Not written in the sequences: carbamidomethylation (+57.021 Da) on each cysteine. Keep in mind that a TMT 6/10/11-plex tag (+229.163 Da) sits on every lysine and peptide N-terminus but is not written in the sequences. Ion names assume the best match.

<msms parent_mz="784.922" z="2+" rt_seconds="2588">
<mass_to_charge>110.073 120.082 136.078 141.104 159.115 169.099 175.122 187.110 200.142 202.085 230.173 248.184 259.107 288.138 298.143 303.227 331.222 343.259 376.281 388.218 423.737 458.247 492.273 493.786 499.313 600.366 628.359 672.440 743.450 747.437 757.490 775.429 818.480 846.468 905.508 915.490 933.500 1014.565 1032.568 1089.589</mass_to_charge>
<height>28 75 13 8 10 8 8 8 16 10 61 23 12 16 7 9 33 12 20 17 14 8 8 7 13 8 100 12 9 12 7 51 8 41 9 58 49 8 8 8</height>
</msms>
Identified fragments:
331.22 b1 +T
499.31 b3 +PA
628.36 b4 +E
775.43 b5 +F
846.47 b6 +A
933.50 b7 +S
1032.57 b8 +V
1089.59 b9 +G
915.49 b7-18
1014.57 b8-18
303.23 a1
600.37 a4
747.44 a5
818.48 a6
905.51 a7
141.10 internal PA-28
159.12 internal SV-28
169.10 internal PA
187.11 internal SV
202.09 internal SN
259.11 internal GSN
298.14 internal PAE
120.08 imm(F)
230.17 intact tag
Match: TPAEFASVGSNIF, 0.99
Modifications: only the fixed ones; Formula: C69[13C]4H110N15[15N]O22; Calculated monoisotopic mass: 1567.8085 Da; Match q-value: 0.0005; Order not fixed by the main ion series: P2-A3, S10-F13

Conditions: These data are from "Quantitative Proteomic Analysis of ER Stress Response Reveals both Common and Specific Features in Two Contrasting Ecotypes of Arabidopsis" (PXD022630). The sample was taken from Arabidopsis thaliana. The sample: material: whole seedlings. The peptides come from proteins digested with trypsin. The measurements used Q Exactive as the mass spectrometer and HCD for fragmentation.